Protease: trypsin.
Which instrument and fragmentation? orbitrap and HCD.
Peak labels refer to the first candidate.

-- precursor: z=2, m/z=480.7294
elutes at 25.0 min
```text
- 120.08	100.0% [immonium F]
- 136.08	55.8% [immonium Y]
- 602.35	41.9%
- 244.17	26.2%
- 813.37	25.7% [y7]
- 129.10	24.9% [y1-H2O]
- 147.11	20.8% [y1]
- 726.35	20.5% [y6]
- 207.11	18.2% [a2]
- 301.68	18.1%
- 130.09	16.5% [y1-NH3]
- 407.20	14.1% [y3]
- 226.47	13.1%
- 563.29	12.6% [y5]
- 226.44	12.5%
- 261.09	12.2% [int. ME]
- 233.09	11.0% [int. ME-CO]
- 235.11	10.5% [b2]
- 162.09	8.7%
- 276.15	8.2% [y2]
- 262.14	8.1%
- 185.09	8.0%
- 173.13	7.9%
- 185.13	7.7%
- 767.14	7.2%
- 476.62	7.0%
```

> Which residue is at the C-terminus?
It is lysine (K).

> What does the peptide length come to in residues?
Number of residues: 8.

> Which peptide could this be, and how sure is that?
FSYGVMEK
Assignment confidence: 99%

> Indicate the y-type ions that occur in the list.
y1, y2, y3, y5, y6 and y7.